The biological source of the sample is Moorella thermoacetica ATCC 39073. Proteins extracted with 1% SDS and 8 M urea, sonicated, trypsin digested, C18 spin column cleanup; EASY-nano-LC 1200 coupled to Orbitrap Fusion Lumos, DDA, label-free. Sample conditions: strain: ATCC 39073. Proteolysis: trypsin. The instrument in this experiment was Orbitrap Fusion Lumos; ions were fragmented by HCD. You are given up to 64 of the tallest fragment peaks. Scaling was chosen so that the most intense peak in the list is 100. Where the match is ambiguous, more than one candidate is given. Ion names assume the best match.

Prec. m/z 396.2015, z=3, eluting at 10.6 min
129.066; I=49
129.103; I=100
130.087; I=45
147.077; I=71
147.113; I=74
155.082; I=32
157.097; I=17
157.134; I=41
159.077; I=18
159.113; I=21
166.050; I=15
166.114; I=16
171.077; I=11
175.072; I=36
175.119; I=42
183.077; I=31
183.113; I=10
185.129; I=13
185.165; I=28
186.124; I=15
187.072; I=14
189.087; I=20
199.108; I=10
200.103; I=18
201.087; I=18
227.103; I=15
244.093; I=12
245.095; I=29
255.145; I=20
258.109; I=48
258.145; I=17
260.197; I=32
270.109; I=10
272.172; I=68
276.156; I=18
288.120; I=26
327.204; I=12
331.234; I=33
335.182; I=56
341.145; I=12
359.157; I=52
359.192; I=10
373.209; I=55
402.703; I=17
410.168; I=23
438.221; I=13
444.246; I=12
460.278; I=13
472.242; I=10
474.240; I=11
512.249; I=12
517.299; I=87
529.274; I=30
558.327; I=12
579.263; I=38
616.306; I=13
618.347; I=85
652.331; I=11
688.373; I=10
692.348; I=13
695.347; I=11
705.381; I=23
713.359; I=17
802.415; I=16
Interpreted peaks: y1+ +R 175.119 | y2+ +P 272.172 | y4+ +QE 529.274 | y5+ +S 616.306 | y6+ +P 713.359 | b3+ +KTP 327.204 | b4+ +M(ox) 474.240 | y2-NH3+ 255.145 | y4-NH3+ 512.249 | y6-H2O+ 695.347
Peptide: KTPM(ox)PSQEPR
Match probability: 90%
Calculated mass: 1185.5812 Da; Error: +1.2 ppm; Explained intensity: 13%; Bond coverage: 6 of 9; Residues whose order the peaks leave open: K1-P3, Q7-E8
Probably co-isolated: SSTGEAIK (2+), giving y1+ 147.113 | b2+ 175.072 | y2+ 260.197 | y3+ 331.234 | y4+ 460.278 | y5+ 517.299 | y6+ 618.347 | y7+ 705.381